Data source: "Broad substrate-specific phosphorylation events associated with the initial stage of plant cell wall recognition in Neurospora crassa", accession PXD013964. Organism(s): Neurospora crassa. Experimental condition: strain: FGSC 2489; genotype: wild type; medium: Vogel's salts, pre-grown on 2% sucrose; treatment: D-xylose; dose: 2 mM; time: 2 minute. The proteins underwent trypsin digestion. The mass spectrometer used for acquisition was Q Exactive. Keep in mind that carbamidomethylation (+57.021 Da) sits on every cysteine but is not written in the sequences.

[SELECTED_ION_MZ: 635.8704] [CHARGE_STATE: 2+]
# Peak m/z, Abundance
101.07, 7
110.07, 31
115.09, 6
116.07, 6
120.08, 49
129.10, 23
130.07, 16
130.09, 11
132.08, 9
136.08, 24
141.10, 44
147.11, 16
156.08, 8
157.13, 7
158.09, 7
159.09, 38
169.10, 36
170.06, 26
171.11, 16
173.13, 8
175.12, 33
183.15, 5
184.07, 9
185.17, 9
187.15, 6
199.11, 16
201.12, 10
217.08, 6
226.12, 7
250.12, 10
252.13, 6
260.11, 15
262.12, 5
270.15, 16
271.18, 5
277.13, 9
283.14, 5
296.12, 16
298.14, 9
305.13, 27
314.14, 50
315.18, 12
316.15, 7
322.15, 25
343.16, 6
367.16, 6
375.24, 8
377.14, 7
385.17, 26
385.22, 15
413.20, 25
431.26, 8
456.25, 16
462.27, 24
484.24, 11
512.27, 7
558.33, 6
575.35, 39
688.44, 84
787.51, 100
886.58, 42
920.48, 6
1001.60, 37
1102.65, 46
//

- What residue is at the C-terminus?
  R, arginine.

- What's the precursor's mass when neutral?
  The value is 1269.726 Da, the product of (m/z − 1.00728) and 2.

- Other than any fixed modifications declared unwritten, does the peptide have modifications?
  No modification to report.

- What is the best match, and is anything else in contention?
  APTDVVILSSLR
Probability correct: 99%

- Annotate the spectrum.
  141.10 (a2); 158.09 (y1-17); 169.10 (b2); 171.11 (internal PT-28); 173.13 (internal LS-28); 175.12 (y1); 199.11 (internal PT); 201.12 (internal LS); 217.08 (internal TD); 252.13 (b3-18); 270.15 (b3); 271.18 (y2-17); 296.12 (internal PTD-18); 298.14 (internal TDV-18); 314.14 (internal PTD); 316.15 (internal TDV); 367.16 (b4-18); 375.24 (y3); 413.20 (internal PTDV); 456.25 (a5); 462.27 (y4); 484.24 (b5); 512.27 (internal PTDVV); 558.33 (y5-17); 575.35 (y5); 688.44 (y6); 787.51 (y7); 886.58 (y8); 1001.60 (y9); 1102.65 (y10)

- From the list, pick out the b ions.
  b2, b3 and b5.

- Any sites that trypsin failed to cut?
  Missed cleavages: none.

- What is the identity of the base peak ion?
  m/z: 787.51 | Ion: y7 | Description: the last 7 residues (VILSSLR), charge 1+

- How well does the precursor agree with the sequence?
  Theoretical m/z = 635.8719, thus error = -2.4 ppm.